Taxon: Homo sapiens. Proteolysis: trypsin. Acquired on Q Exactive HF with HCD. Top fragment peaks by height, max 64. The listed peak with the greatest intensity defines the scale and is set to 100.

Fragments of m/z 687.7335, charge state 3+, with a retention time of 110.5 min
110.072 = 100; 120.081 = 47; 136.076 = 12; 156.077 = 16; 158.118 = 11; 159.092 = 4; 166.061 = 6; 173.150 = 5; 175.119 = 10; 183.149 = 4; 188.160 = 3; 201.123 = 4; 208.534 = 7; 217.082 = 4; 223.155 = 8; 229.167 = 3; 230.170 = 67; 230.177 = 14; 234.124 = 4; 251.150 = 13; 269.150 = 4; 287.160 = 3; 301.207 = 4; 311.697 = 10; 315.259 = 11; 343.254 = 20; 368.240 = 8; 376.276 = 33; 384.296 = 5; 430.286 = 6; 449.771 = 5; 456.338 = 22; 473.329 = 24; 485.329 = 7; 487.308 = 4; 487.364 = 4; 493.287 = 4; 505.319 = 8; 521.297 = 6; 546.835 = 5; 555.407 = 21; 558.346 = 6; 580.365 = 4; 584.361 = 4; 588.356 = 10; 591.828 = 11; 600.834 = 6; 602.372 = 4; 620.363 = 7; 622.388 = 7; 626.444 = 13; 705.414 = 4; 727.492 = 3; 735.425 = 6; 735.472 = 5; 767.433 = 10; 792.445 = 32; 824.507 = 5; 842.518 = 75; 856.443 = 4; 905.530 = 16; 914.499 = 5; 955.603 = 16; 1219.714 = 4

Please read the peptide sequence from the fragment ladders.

Precursor m/z 687.7335, charge 3+, neutral mass 2060.179 Da.

Here is the y series, read from the C-terminus and starting from water plus a proton (19.018):
y1 376.276: +357.258 = K(+229.16)
y2 505.319: +129.043 = E
y(n) 856.443: +351.124 = a gap, not read here
From the final y ion to the whole peptide (MH+): 1204.74 = a gap, not read here

Starting from a proton (1.007), the b series reads from the N-terminus:
b1 343.254: +342.247 = L/I with the terminal +229.16
b2 456.338: +113.084 = L/I
b3 555.407: +99.069 = V
b4 626.444: +71.037 = A
b5 727.492: +101.048 = T
b6 842.518: +115.026 = D
b7 955.603: +113.085 = L/I

Joining the ladders at b 955.603 and y 856.443: 250.15 = a gap that fits H + L/I (order open)

These singly charged ions give only part of the sequence: [+229.1629]-LLVATDL[250.15][351.124]EK[+229.1629]. Each L may be isoleucine.

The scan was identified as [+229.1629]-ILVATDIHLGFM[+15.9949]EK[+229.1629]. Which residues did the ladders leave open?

250.15: HL, 250.143 by calculation
351.124: GFM[+15.9949], 351.125 by calculation
Whole peptide: calculated 2060.175 Da, measured 2060.179.

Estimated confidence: secure
Annotated peaks:
110.072	immonium H
120.081	immonium F
217.082	TD internal
223.155	IH-CO internal
230.170	intact tag
251.150	IH internal
315.259	a1
343.254	b1
376.276	y1
456.338	b2
487.308	y2-H2O
505.319	y2
546.835	b8++
555.407	b3
588.356	y3-CH4SO
626.444	b4
705.414	b11++
727.492	b5
735.425	y4-CH4SO
792.445	y5-CH4SO
824.507	b6-H2O
842.518	b6
856.443	y5
905.530	y6-CH4SO
955.603	b7